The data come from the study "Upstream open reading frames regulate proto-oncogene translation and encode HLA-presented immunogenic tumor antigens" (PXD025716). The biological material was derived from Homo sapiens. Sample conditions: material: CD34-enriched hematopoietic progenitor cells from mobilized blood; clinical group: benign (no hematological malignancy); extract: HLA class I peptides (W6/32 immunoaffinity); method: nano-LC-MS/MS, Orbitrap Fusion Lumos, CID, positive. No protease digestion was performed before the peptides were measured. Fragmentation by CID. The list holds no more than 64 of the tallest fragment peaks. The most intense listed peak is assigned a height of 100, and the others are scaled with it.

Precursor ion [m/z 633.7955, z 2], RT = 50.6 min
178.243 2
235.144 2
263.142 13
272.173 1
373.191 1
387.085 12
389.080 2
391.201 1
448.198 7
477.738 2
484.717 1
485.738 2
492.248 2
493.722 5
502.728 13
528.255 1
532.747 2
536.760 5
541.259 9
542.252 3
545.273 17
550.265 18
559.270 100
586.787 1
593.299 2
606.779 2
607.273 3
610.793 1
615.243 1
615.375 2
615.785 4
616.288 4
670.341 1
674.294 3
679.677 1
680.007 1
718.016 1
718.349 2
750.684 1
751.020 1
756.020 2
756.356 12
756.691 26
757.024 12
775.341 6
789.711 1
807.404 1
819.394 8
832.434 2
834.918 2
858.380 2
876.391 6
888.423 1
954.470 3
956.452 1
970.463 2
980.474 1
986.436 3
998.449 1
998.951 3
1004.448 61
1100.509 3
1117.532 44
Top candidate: FYHPETTQLM (0.99)
Modified residues: none
Molecular formula: C58H83N13O17S
Theoretical neutral mass: 1265.5751 Da
Precursor error: +1.1 ppm
Intensity explained: 66%
Bonds covered: 7 of 9
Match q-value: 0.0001
From protein: RNA-binding protein FXR1 (FXR1, P51114)
Residues: 160-169
Precursor neutral mass: 1265.576 Da
Fragment assignments: y_2 263.142, y_3-H2O 373.191, y_3 391.201, b_3 448.198, y_4 492.248, b_8-H2O++ 493.722, b_8++ 502.728, b_9-H2O++ 550.265, b_9++ 559.270, y_5 593.299, int. PETTQL 670.341, b_5 674.294, b_6 775.341, y_7 819.394, b_7-H2O 858.380, b_7 876.391, y_8 956.452, b_8-H2O 986.436, b_8 1004.448, b_9-NH3 1100.509, b_9 1117.532